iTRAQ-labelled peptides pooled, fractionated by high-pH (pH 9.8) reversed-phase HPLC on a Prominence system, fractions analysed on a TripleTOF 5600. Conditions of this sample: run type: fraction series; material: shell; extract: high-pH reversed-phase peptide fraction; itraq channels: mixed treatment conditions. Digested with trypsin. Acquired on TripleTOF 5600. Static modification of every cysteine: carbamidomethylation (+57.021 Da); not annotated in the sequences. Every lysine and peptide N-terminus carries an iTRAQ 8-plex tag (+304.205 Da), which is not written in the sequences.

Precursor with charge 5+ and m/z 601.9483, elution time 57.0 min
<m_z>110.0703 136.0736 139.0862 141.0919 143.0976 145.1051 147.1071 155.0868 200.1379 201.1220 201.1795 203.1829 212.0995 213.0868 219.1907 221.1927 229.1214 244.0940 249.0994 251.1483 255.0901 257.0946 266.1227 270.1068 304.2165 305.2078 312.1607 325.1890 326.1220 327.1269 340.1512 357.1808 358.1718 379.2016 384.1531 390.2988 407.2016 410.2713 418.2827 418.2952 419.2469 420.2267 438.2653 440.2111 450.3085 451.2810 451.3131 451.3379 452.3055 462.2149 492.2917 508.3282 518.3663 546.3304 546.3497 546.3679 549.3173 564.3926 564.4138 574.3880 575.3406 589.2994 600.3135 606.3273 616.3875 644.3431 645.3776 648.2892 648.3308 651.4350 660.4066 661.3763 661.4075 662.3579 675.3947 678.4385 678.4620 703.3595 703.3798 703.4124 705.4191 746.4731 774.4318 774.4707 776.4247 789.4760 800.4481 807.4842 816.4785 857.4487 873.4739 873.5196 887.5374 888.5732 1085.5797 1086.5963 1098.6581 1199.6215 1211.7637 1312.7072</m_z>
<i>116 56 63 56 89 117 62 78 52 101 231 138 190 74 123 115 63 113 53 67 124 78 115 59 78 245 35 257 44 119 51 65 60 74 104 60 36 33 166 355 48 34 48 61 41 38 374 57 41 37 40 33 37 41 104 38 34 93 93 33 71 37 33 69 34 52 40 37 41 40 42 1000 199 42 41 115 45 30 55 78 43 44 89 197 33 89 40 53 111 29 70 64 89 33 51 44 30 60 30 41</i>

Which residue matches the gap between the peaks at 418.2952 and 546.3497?
With a residue mass of 128.0586, glutamine (Q) matches the gap of 128.0545.

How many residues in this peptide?
Peptide length = 21 residues.

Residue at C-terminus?
Lysine (K).

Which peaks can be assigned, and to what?
451.3131 is y1 +K, 564.3926 is y2 +L, 678.4385 is y3 +N, 807.4842 is y4 +E, 418.2952 is b1 +L, 546.3497 is b2 +Q, 661.3763 is b3 +D, 774.4707 is b4 +I, 887.5374 is b5 +L, 1098.6581 is b7 +PN, 661.4075 is y3-NH3, 789.4760 is y4-H2O, 644.3431 is b3-NH3, 390.2988 is a1, 518.3663 is a2, 270.1068 is internal GPD, 327.1269 is internal PDN, 438.2653 is internal ILPN, 440.2111 is internal PDNL, 492.2917 is internal IIHQ, 703.3798 is internal PNIIHQ, 110.0703 is imm H, 305.2078 is tag ion

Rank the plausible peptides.
- LQDILPNIIHQLGPDNLENLK [high]

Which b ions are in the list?
b1, b2, b3, b4, b5 and b7.

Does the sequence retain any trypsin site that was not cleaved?
Zero.

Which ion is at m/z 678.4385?
m/z 678.4385: y3, the last 3 residues (NLK), charge 1+.

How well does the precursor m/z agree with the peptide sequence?
Computed m/z 601.9507, giving -4.0 ppm error.